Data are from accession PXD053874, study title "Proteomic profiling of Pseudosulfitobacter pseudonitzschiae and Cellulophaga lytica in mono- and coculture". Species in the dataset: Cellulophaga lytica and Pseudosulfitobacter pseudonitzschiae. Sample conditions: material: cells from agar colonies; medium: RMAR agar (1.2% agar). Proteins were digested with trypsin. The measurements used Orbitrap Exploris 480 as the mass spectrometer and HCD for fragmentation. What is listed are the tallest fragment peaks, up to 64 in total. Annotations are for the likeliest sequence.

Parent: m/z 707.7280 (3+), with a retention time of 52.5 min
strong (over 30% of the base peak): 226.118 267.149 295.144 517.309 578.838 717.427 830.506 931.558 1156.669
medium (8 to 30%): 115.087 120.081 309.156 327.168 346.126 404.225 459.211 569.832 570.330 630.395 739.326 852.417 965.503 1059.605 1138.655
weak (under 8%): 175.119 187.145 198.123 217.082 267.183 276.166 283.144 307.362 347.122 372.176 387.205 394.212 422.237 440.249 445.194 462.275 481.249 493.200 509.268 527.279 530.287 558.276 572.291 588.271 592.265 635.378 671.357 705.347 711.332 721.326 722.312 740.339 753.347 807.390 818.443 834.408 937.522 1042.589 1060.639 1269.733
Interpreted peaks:
y1 +R 175.119
y2 +T 276.166
y3 +Q 404.225
y4 +L 517.309
y5 +L 630.395
y6 +S 717.427
y7 +L 830.506
y8 +T 931.558
y9 +Q 1059.605
y10 +P 1156.669
y10++ 578.838
y11 +L 1269.733
y11++ 635.378
b2 +FF 295.144
b3 +V 394.212
b4 +S 481.249
b6 +EE 739.326
b7 +I 852.417
b8 +L 965.503
y3-NH3 387.205
y9-NH3 1042.589
y10-H2O 1138.655
y10-H2O++ 569.832
y10-NH3++ 570.330
b6-H2O 721.326
b7-H2O 834.408
a2 267.149
a6 711.332
int(PQ-CO) 198.123
int(SE) 217.082
int(PQ) 226.118
int(PQT-H2O) 309.156
int(PQT) 327.168
int(SEE) 346.126
int(EEI) 372.176
int(LPQT) 440.249
int(VSEE) 445.194
int(SEEI) 459.211
int(PQTLS) 527.279
imm. F 120.081
Possible identities:
* FFVSEEILPQTLSLLQTR | 0.99
Modifications: none
Elemental formula: C98H157N23O29
Share of listed intensity explained: 87%
Bonds covered: 15 of 17
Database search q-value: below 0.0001
Organism: Cellulophaga lytica
Order taken from the database: none